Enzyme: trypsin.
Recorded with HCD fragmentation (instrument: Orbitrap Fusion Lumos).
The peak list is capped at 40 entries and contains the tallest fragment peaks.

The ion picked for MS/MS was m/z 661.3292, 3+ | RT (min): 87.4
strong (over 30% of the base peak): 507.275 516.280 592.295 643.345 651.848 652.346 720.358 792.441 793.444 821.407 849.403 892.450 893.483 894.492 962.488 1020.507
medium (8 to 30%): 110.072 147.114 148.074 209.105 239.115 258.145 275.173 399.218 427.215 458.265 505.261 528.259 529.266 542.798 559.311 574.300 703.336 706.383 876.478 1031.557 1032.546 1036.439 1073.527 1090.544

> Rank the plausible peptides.
KSEITFN(deam)AQLEQSTEQK
Certainty: 98%
Other candidates: n/a

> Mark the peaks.
849.403 is y7; 962.488 is y8; 1020.507 is b9; 821.407 is b7; 892.450 is b8; 720.358 is y6; 592.295 is y5; 703.336 is y6-NH3; 505.261 is y4; 706.383 is b6; 275.173 is y2; 1090.544 is y9; 458.265 is b4; 1073.527 is y9-NH3; 559.311 is b5; 258.145 is y2-NH3; 147.114 is y1

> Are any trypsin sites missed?
The enzyme failed to cut after K1, giving a count of 1.

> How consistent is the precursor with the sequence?
Calculated m/z 661.3286 implies an error of +0.9 ppm.

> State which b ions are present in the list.
b4, b5, b6, b7, b8 and b9.